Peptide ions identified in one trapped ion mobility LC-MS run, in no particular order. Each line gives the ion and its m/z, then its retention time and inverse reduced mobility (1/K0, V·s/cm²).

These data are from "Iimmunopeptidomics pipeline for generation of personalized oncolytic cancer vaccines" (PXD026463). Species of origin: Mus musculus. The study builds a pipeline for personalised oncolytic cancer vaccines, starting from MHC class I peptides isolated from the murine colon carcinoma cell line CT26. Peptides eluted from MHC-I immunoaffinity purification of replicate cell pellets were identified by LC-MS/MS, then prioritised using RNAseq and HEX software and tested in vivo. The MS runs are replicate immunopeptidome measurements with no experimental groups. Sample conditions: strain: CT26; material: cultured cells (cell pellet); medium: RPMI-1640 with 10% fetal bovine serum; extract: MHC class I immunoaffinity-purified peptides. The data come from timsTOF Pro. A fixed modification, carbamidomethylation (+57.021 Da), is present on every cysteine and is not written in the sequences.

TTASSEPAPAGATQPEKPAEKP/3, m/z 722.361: 10.6 min, 1/K0 1.045
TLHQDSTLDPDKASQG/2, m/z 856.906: 11.2 min, 1/K0 1.152
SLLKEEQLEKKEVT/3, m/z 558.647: 12.9 min, 1/K0 0.886
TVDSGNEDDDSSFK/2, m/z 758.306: 11.3 min, 1/K0 1.020
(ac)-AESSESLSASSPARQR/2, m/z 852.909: 12.6 min, 1/K0 1.201
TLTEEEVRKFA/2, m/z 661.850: 15.7 min, 1/K0 0.993
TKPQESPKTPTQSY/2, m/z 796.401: 9.7 min, 1/K0 1.078
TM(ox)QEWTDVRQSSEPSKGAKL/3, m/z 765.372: 13.4 min, 1/K0 1.002
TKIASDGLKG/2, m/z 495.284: 8.8 min, 1/K0 0.870
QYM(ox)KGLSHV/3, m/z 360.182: 7.9 min, 1/K0 0.738
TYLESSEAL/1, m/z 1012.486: 19.7 min, 1/K0 1.156
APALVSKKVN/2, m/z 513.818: 13.1 min, 1/K0 0.908
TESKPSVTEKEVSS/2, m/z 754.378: 9.6 min, 1/K0 1.033
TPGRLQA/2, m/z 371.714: 4.0 min, 1/K0 0.758
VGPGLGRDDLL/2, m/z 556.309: 20.6 min, 1/K0 0.918
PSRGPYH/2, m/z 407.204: 11.2 min, 1/K0 0.774
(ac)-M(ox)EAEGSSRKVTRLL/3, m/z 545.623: 14.7 min, 1/K0 0.863
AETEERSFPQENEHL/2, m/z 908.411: 13.7 min, 1/K0 1.163
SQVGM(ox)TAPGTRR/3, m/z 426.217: 2.5 min, 1/K0 0.772
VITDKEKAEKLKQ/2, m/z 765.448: 10.5 min, 1/K0 1.081
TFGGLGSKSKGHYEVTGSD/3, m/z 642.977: 12.2 min, 1/K0 0.910
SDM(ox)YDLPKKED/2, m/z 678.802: 11.0 min, 1/K0 0.990
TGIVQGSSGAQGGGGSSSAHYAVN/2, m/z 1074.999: 13.4 min, 1/K0 1.213
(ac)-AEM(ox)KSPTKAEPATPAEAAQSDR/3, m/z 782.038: 11.5 min, 1/K0 0.972
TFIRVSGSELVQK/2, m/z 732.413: 16.4 min, 1/K0 1.092
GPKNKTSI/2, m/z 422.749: 1.2 min, 1/K0 0.774
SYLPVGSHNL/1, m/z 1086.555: 17.6 min, 1/K0 0.937
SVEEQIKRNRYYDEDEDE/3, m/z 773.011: 13.5 min, 1/K0 0.936
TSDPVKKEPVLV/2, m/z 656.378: 13.8 min, 1/K0 0.976
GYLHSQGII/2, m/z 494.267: 17.8 min, 1/K0 0.869
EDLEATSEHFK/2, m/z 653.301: 13.1 min, 1/K0 1.001
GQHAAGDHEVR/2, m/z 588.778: 10.6 min, 1/K0 0.956
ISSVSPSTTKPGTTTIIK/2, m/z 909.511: 13.9 min, 1/K0 1.188
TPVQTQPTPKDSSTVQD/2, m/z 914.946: 11.7 min, 1/K0 1.148
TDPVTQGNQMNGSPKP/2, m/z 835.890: 12.9 min, 1/K0 1.105
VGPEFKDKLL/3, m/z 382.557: 18.0 min, 1/K0 0.770
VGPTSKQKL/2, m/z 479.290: 3.3 min, 1/K0 0.870
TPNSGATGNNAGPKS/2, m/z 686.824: 2.7 min, 1/K0 0.957
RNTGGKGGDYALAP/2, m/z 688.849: 10.5 min, 1/K0 0.996
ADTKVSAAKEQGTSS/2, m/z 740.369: 9.0 min, 1/K0 1.026
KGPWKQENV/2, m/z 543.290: 9.5 min, 1/K0 0.902
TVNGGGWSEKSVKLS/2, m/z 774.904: 14.2 min, 1/K0 1.111
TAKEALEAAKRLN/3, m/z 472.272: 11.1 min, 1/K0 0.845